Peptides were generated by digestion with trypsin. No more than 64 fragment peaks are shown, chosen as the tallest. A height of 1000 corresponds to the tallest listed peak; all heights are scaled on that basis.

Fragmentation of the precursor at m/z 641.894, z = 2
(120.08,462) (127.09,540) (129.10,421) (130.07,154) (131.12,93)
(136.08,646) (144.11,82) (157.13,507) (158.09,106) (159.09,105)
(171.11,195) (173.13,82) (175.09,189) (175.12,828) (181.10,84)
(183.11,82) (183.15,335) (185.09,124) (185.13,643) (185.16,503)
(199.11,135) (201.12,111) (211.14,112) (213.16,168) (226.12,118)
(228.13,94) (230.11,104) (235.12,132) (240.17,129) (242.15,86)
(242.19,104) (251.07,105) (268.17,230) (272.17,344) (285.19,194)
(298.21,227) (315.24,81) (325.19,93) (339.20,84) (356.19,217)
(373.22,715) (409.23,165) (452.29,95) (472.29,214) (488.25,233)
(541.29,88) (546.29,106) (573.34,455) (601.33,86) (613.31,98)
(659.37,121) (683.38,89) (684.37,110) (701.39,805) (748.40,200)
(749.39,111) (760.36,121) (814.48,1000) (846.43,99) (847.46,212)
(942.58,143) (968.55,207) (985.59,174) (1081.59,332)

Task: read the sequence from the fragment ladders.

Given a precursor m/z of 641.894 and a charge of 2+, the neutral mass equals 1281.773 Da.

From a start of water plus a proton (19.018), the y ions read from the C-terminal end:
y1 175.12: +156.10 = R
y3 373.22: +198.10 = a gap consistent with P + T
y4 472.29: +99.07 = V
y5 573.34: +101.05 = T
y6 701.39: +128.05 = Q
y7 814.48: +113.09 = L/I
y8 985.59: +171.11 = K(+43.01)
Subtract the last y ion from the whole peptide (MH+): 297.19 = a gap, not read here

b ladder as read from the N-terminus, with a proton (1.007) as the base:
b2 185.13: +184.12 = a gap consistent with A + L/I
b3 298.21: +113.08 = L/I

Result: [184.12 Da]LK[+43.0058]LQTV[198.10 Da]R, incomplete where a mass is shown. Read L as L or I.

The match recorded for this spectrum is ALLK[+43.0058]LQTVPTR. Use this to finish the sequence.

184.12 = AL (calculated 184.121)
198.10 = PT (calculated 198.100)
The whole peptide comes to 1281.777 Da, against 1281.773 measured.

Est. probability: 90%
Ion assignments: 175.12 (y1); 373.22 (y3); 472.29 (y4); 573.34 (y5); 701.39 (y6); 814.48 (y7); 985.59 (y8); 185.13 (b2); 298.21 (b3); 158.09 (y1-17); 356.19 (y3-17); 683.38 (y6-18); 684.37 (y6-17); 968.55 (y8-17); 452.29 (b4-17); 157.13 (a2); 171.11 (internal PT-28); 173.13 (internal TV-28); 181.10 (internal PT-18); 183.11 (internal TV-18); 199.11 (internal PT); 201.12 (internal TV); 230.11 (internal QT); 242.15 (internal LQ); 285.19 (internal LK[+43.0058])